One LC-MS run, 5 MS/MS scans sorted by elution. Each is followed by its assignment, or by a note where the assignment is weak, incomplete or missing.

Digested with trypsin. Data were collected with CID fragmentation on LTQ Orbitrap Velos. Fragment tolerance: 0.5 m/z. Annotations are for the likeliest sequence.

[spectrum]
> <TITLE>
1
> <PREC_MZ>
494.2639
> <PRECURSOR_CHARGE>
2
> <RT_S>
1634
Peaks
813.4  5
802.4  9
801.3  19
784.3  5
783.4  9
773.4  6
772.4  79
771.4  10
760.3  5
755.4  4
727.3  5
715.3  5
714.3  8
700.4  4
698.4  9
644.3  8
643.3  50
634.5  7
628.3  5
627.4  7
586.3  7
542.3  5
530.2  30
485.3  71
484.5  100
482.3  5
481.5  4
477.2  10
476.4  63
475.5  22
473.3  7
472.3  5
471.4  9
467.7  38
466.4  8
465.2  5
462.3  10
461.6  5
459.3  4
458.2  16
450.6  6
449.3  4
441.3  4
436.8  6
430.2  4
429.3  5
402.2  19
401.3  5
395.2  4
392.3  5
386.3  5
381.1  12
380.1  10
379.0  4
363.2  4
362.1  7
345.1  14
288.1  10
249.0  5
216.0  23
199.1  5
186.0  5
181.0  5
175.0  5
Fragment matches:
- y1, 175.0
- y2, 288.1
- y3, 402.2
- y4, 530.2
- y5, 643.3
- y6, 772.4
- b2, 216.0
- b3, 345.1
- b4, 458.2
- b5, 586.3
- b6, 700.4
- b7, 813.4
- y6-NH3, 755.4
- b2-NH3, 199.1
- parent-H2O(2+), 485.3
- b4 isotope, 459.3
- y5 isotope, 644.3
- y6 isotope, 773.4
Sequence: SQQ(deam)LQNLR [98%]
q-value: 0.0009 | Measured neutral mass: 986.513 Da

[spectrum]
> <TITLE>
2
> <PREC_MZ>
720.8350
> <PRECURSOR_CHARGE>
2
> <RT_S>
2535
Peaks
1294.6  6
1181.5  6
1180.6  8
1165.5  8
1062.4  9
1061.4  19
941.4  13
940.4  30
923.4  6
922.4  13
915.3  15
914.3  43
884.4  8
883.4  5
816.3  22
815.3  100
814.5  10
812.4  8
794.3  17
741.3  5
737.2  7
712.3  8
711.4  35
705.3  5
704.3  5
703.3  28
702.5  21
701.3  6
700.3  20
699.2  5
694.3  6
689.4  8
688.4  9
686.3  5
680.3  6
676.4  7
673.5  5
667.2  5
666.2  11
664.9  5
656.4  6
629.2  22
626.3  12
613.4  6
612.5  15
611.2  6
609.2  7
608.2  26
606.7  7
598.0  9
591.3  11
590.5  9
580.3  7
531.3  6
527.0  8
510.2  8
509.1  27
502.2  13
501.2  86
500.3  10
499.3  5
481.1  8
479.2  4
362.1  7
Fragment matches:
- y4, 501.2
- y5, 629.2
- y6, 700.3
- y7, 815.3
- y8, 914.3
- y9, 1061.4
- y9(2+), 531.3
- y11(2+), 656.4
- b5, 626.3
- b6, 741.3
- b7, 812.4
- b8, 940.4
- b10, 1165.5
- y5-H2O, 611.2
- b3-H2O, 362.1
- b4-H2O, 509.1
- b5-H2O, 608.2
- b7-H2O, 794.3
- b8-H2O, 922.4
- a4, 499.3
- parent-H2O(2+), 711.4
- y4 isotope, 502.2
- b4-H2O isotope, 510.2
- y6 isotope, 701.3
- y7 isotope, 816.3
- y8 isotope, 915.3
- b8 isotope, 941.4
- y9 isotope, 1062.4
Sequence: ESYFVDAQPQQ(deam)K [75%]; or ESYFVDAQPQ(deam)QK [20%]
Measured neutral mass: 1439.655 Da

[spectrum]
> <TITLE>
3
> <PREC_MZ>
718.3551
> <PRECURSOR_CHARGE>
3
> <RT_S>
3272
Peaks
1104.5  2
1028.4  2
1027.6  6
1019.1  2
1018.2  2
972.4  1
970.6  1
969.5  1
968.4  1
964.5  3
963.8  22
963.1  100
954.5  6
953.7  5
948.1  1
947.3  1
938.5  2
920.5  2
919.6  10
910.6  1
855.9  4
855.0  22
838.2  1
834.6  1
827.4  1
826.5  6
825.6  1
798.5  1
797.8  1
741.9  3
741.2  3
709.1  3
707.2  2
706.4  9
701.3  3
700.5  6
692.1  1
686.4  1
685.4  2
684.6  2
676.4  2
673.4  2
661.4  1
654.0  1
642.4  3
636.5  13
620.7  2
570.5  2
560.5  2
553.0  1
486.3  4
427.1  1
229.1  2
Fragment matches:
- y4, 486.3
- y14(2+), 826.5
- y15(2+), 855.0
- y16(2+), 919.6
- y17(2+), 963.1
- y18(2+), 1027.6
- b2, 229.1
- y17-H2O(3+), 636.5
Sequence: VESEGGLIQTWN(deam)SQHPELK [60%]; or VESEGGLIQTWNSQ(deam)HPELK [30%]
Measured neutral mass: 2152.043 Da

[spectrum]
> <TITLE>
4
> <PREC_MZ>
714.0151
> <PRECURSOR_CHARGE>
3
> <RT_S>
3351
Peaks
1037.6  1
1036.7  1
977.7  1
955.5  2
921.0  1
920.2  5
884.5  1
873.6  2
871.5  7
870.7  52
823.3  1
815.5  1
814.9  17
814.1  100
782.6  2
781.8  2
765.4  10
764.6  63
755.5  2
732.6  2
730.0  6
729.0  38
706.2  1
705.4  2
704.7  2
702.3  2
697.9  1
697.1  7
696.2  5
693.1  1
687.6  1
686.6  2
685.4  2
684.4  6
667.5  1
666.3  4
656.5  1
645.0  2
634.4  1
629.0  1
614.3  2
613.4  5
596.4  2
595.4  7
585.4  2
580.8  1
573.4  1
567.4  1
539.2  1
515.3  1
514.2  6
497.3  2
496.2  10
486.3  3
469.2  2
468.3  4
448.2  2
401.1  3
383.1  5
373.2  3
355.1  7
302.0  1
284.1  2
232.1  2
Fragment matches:
- y14(2+), 729.0
- y15(2+), 764.6
- y16(2+), 814.1
- y17(2+), 870.7
- y18(2+), 920.2
- b4, 401.1
- b5, 514.2
- b6, 613.4
- b7, 684.4
- y15-H2O(2+), 755.5
- b4-H2O, 383.1
- b5-H2O, 496.2
- b6-H2O, 595.4
- b7-H2O, 666.3
- a4, 373.2
- b5-H2O isotope, 497.3
- b5 isotope, 515.3
- b6-H2O isotope, 596.4
- b6 isotope, 614.3
- b7-H2O isotope, 667.5
- b7 isotope, 685.4
Sequence: EGDVIVAPAGSIM(ox)HLAN(deam)TDGR [95%]
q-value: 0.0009 | Measured neutral mass: 2139.023 Da

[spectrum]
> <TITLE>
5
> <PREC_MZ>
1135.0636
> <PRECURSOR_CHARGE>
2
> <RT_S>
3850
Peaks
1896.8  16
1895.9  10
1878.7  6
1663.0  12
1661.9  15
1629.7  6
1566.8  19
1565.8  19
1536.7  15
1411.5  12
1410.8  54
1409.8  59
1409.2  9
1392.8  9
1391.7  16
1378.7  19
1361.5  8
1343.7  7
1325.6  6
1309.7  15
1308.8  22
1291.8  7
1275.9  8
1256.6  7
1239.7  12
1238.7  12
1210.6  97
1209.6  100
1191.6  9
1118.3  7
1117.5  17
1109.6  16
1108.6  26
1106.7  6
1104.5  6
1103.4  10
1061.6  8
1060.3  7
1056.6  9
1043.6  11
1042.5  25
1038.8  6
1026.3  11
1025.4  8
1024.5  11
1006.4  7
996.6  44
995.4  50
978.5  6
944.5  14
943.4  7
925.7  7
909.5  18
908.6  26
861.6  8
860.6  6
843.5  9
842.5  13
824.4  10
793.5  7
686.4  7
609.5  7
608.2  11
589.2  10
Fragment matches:
- y5, 608.2
- y7, 793.5
- y8, 908.6
- y9, 995.4
- y10, 1108.6
- y11, 1209.6
- y12, 1308.8
- y13, 1409.8
- y15, 1565.8
- b6, 589.2
- b9, 860.6
- b14, 1361.5
- b17, 1661.9
- b19, 1895.9
- y9-NH3, 978.5
- y11-H2O, 1191.6
- y12-NH3, 1291.8
- y20-H2O(2+), 1026.3
- b7-H2O, 686.4
- b9-H2O, 842.5
- b10-H2O, 943.4
- b11-H2O, 1042.5
- b13-H2O, 1256.6
- b14-H2O, 1343.7
- b19-NH3, 1878.7
- b9-H2O isotope, 843.5
- y8 isotope, 909.5
- b11-H2O isotope, 1043.6
- y10 isotope, 1109.6
- y12 isotope, 1309.7
- y13 isotope, 1410.8
- y15 isotope, 1566.8
- b17 isotope, 1663.0
Sequence: TVSEATDGVTVTLSN(deam)GQSFNIK [95%]
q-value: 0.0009 | Measured neutral mass: 2268.113 Da